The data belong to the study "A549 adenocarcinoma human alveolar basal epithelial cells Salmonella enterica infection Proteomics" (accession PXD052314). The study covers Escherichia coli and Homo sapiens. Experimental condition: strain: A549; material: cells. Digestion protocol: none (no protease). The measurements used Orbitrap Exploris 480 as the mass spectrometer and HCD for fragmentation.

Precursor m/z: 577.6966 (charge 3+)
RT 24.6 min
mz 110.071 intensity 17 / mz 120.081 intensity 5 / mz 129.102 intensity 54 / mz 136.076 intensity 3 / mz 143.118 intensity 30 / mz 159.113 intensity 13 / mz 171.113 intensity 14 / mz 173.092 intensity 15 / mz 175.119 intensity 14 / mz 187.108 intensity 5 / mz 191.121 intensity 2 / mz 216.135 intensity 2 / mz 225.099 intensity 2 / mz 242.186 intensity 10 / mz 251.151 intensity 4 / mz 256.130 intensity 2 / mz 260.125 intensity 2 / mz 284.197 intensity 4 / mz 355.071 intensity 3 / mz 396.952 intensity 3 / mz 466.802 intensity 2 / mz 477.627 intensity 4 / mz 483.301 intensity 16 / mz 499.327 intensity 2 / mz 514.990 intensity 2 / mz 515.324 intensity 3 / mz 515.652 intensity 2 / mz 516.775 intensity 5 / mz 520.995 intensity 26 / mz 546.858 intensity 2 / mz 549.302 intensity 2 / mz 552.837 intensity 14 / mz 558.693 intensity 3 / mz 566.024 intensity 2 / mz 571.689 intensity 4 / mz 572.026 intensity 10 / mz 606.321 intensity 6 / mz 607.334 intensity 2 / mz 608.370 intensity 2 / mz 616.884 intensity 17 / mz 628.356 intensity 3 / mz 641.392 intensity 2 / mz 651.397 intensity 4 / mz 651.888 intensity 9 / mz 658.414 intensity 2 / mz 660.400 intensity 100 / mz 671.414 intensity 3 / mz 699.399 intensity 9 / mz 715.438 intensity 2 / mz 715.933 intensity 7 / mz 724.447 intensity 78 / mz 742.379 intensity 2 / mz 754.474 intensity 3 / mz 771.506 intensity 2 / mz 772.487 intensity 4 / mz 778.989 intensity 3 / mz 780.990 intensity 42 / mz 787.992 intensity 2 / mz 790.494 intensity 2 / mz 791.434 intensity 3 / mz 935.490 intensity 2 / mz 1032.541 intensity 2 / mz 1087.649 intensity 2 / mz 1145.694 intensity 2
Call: GIIKSKGYILQAKRR (confidence 0.99)
Elemental formula: C78H139N25O19
Bond coverage: 8 of 14
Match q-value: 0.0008
Source protein: Glutamate--cysteine ligase regulatory subunit (GCLM, P48507)
Protein's organism: Homo sapiens
Residues the ladder does not order: G7-L10, Q11-R14
Peak identities: 660.400 y11++, 724.447 y12++, 780.990 y13++, 143.118 a2, 520.995 y13+++, 616.884 y10++, 483.301 y12+++, 552.837 y9++, 175.119 y1, 171.113 b2, 242.186 int IK, 572.026 p-NH3+++, 651.888 y11-NH3++, 715.933 y12-NH3++, 651.397 y11-H2O++, 571.689 p-H2O+++, 284.197 b3, 778.989 b14++, 136.076 Imm-Y, 754.474 y6-NH3, 558.693 y14+++, 658.414 y5, 641.392 y5-NH3, 715.438 y12-H2O++, 499.327 b5, 608.370 y10-NH3++, 216.135 int KS